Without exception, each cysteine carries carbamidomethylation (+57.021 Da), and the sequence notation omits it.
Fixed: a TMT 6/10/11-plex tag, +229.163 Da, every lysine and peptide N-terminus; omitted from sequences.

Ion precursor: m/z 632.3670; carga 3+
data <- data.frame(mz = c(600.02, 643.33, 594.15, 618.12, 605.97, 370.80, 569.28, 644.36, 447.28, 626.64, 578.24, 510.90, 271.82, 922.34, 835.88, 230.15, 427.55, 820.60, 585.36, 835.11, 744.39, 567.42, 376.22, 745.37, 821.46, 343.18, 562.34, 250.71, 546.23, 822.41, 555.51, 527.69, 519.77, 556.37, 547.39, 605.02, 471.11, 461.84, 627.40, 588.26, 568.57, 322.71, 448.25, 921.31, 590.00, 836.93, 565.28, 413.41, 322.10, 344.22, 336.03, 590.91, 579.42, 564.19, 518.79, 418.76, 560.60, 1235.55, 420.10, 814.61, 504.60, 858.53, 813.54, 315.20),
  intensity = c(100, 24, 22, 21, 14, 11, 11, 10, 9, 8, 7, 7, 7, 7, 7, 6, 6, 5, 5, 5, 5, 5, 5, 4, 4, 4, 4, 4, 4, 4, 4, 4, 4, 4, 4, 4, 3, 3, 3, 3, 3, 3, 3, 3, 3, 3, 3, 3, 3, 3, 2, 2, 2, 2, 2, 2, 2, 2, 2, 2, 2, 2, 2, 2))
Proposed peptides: {"RRES(+79.97)ISLTPVAK": 0.95}
Modified residues: phosphorylation on S4
Elemental formula: C74[13C]8H146N21[15N]2O25P
Precursor mass error: -0.8 ppm
Share of listed intensity explained: 45%
Taxon: Homo sapiens
Order taken from the database: R1-S6
Peak annotations: 370.80 -> b4-H3PO4^2; 376.22 -> y1; 447.28 -> y2; 448.25 -> y2 13C; 519.77 -> b6^2; 546.23 -> y3; 600.02 -> prec-H3PO4^3; 618.12 -> b8-H2O^2 or b8-NH3^2; 643.33 -> y4; 644.36 -> y4 13C; 744.39 -> y5

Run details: The sample was prepared from Homo sapiens. Sample conditions: material: liver biopsy; clinical group: chronic hepatitis C virus infection; treatment: before and after direct-acting antiviral therapy mixed in TMT plex. Instrument = Orbitrap Fusion. Low-resolution MS/MS; allow 0.5 m/z on fragment masses.